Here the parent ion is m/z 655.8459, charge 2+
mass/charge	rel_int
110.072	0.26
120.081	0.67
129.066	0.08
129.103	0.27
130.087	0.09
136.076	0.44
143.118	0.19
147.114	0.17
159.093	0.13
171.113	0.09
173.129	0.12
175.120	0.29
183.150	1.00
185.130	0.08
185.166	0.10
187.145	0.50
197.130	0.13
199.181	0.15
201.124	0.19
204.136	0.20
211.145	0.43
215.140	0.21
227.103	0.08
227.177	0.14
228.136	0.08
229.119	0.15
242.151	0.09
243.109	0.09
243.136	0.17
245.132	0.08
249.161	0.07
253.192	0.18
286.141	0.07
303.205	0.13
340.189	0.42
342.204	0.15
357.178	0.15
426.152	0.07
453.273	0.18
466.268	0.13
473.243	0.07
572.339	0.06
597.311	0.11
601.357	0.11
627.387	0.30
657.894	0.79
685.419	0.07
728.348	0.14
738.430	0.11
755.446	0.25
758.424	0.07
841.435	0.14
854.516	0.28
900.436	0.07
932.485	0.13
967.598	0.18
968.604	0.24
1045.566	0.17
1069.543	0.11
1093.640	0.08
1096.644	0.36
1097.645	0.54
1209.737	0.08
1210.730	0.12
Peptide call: AGIDLLMMYVGK - 99%
Precursor mass error: -0.1 ppm
Bonds covered: 10 of 11
Stretches of unproven order: A1-G2
Annotation: 129.066 [b2], 129.103 [y1-H2O], 130.087 [y1-NH3], 136.076 [Y immonium], 147.114 [y1], 204.136 [y2], 242.151 [b3], 303.205 [y3], 357.178 [b4], 466.268 [y4], 597.311 [y5], 728.348 [y6], 841.435 [y7], 1069.543 [y9]

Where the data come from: Digestion enzyme: trypsin. The technique used to fragment the peptides was HCD.